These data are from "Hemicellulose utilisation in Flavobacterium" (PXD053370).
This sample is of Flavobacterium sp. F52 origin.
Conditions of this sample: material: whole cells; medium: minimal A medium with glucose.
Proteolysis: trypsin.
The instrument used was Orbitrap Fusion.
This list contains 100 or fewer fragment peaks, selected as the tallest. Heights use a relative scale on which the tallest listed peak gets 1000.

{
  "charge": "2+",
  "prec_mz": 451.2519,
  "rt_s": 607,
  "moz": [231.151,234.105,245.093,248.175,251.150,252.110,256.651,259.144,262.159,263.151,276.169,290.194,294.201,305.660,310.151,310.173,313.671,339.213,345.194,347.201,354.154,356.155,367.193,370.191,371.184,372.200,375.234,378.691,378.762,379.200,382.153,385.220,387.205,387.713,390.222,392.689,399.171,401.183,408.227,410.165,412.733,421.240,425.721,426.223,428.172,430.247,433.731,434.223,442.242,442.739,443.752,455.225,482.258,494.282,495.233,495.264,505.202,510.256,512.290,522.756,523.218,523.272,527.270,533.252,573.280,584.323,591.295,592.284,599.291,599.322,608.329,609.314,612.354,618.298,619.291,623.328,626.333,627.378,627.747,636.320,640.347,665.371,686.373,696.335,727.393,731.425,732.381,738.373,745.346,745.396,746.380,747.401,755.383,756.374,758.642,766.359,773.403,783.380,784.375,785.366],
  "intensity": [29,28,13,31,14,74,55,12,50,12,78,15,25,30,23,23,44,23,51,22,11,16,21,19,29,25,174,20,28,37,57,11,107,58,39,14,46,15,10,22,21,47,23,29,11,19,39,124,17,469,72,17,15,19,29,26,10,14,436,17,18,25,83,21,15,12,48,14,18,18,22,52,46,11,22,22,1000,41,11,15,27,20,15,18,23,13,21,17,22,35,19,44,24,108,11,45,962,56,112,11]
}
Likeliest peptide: KFNHLSR
Confidence: 99%
Mods: none; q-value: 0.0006
Assignments: 626.33 -> y5+, 773.40 -> y6+, 442.74 -> precursor-NH3++, 512.29 -> y4+, 375.23 -> y3+, 756.37 -> y6-NH3+, 387.21 -> y6++, 527.27 -> b4+, 276.17 -> b2+, 252.11 -> NH internal, 256.65 -> y4++, 609.31 -> y5-NH3+, 313.67 -> y5++, 248.18 -> a2+, 640.35 -> b5+, 495.26 -> y4-NH3+, 372.20 -> b3-H2O+, 755.38 -> y6-H2O+, 727.39 -> b6+, 608.33 -> y5-H2O+, 623.33 -> b5-NH3+, 378.69 -> y6-NH3++, 494.28 -> y4-H2O+, 442.24 -> precursor-H2O++, 251.15 -> HL internal, 259.14 -> b2-NH3+